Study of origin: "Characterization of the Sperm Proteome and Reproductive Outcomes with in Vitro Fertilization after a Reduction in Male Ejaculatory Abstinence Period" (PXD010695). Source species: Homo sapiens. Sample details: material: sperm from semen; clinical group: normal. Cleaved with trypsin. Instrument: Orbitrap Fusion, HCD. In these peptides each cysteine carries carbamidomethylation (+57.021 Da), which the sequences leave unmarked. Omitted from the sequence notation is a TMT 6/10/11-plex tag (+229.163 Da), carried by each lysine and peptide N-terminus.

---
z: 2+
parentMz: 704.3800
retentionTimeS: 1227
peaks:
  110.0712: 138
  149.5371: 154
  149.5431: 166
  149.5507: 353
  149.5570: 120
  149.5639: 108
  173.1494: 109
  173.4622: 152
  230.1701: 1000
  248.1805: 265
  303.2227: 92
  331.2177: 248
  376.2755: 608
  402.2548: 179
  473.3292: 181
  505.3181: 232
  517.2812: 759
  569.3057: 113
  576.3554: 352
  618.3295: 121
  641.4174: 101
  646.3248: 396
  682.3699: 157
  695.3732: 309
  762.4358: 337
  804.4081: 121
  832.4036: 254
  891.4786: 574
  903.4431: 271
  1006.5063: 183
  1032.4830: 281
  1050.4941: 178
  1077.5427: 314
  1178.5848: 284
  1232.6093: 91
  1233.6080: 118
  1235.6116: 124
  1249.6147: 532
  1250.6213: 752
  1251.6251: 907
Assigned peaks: y(1) at 376.2755 | y(2) at 505.3181 | y(3) at 576.3554 | y(4) at 762.4358 | y(5) at 891.4786 | y(6) at 1006.5063 | y(7) at 1077.5427 | b(1) at 331.2177 | b(2) at 402.2548 | b(3) at 517.2812 | b(4) at 646.3248 | b(5) at 832.4036 | b(6) at 903.4431 | b(7) at 1032.4830 | a(1) at 303.2227 | a(4) at 618.3295 | a(5) at 804.4081 | parent-H2O++ at 695.3732 | cleaved tag at 230.1701
Peptide candidates:
* TADEWAEK	99%
Chemical formula: C57[13C]8H100N12[15N]2O20; Precursor mass error: +0.5 ppm; Intensity explained: 56%; Protein: EF-hand calcium-binding domain-containing protein 6 (EFCAB6, Q5THR3); Position in protein: 1141-1148